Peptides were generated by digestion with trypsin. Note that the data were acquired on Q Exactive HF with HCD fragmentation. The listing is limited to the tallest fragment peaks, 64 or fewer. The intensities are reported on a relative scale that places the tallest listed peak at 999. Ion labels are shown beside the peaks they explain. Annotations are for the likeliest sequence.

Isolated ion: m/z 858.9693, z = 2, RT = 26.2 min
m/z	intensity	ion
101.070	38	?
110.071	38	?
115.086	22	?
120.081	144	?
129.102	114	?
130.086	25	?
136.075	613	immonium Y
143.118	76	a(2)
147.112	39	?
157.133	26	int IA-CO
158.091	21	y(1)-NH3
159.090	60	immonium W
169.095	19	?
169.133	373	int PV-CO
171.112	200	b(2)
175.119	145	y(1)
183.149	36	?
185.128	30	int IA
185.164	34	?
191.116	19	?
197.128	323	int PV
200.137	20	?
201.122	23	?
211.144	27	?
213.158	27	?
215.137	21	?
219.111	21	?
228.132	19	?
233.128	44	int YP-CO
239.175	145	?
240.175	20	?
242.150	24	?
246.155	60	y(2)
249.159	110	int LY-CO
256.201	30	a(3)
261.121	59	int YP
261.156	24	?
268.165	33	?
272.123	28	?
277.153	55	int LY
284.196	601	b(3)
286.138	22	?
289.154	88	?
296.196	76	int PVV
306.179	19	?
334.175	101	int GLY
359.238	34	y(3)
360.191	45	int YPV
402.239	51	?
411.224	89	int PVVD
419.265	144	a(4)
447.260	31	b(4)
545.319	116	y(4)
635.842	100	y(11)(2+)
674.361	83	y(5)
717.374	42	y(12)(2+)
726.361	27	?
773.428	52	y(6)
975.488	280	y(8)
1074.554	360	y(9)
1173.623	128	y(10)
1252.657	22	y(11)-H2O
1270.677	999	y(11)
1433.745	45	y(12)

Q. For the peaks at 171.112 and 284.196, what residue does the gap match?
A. The distance between the peaks is 113.084, which fits the residue mass of leucine or isoleucine (L/I), 113.084.

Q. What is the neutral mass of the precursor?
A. By the relation M = (m/z − 1.00728) × 2, M is 1715.924 Da.

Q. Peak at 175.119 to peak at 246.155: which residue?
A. A residue mass of 71.037, that of alanine (A), matches the observed gap of 71.036.

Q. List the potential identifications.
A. LGLYPVVDSVEWIAR
Estimated probability: 99%

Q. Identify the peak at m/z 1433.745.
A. Ion: y(12). m/z: 1433.745. Corresponds to the last 12 residues (YPVVDSVEWIAR), charge 1+.

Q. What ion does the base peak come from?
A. mz=1270.677; ion=y(11); description=the last 11 residues (PVVDSVEWIAR), charge 1+

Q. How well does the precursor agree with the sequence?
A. The calculated value is m/z 858.9696, and the resulting error is -0.4 ppm.